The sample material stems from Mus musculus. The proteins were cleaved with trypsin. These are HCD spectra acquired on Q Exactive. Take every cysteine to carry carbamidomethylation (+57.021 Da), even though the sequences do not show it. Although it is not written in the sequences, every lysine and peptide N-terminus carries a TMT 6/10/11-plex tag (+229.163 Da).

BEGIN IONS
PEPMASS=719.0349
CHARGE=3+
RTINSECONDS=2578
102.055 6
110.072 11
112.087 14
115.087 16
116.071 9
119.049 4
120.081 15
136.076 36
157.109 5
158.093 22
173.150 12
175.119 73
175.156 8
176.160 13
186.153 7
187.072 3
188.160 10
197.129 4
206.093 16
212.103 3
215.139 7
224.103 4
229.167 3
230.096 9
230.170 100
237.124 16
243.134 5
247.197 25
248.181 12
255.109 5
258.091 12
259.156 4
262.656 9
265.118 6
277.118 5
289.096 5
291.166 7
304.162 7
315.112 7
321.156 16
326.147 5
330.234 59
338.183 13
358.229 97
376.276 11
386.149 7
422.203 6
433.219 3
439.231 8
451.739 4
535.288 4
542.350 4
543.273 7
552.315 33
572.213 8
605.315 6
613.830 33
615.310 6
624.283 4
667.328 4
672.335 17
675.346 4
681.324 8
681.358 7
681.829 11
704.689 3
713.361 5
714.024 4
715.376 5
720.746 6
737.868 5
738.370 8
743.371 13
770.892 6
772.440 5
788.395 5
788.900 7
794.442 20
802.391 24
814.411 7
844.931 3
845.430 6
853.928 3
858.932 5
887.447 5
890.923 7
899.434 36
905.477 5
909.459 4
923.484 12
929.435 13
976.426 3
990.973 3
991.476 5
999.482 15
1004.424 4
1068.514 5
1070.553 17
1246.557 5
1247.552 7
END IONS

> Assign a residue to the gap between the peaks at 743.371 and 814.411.
A residue mass of 71.037, that of alanine (A), matches the observed gap of 71.040.

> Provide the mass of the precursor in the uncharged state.
The expression (m/z − 1.00728) × 3 evaluates to 2154.083 Da.

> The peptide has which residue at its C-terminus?
It is arginine (R).

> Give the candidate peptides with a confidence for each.
QPCGAADRFELELTYR
How sure: 99%

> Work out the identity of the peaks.
102.055	Imm-E
112.087	Imm-R-NH3
120.081	Imm-F
136.076	Imm-Y
157.109	y1-H2O
158.093	y1-NH3
175.119	y1
187.072	int(AD)
197.129	int(LT-H2O)
215.139	int(LT)
230.096	int(PC-CO)
230.170	cleaved tag
237.124	int(TY-CO)
243.134	int(EL)
258.091	int(PC)
265.118	int(TY)
277.118	int(FE)
289.096	int(CGA)
315.112	int(PCG)
321.156	y2-NH3
330.234	a1
338.183	y2
358.229	b1
386.149	int(PCGA)
422.203	y3-NH3
433.219	int(RFE)
439.231	y3
535.288	y4-NH3
543.273	b8 2+
552.315	y4
572.213	int(PCGAAD)
605.315	y9-NH3 2+
613.830	y9 2+
615.310	b3
672.335	b4
681.324	b10 2+
681.358	y5
681.829	b10 2+ iso1
713.361	precursor-NH3 3+
715.376	a5
737.868	b11 2+
743.371	b5
770.892	y13 2+
794.442	y6
802.391	b12 2+
814.411	b6
858.932	b13 2+
890.923	y15-NH3 2+
899.434	y15 2+
905.477	y7-H2O
909.459	b14 2+
923.484	y7
929.435	b7
1068.514	b8-NH3
1070.553	y8

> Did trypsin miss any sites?
Yes; the enzyme missed 1, after R8.

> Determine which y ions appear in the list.
y1, y2, y3, y4, y5, y6, y7, y8, y9, y13 and y15.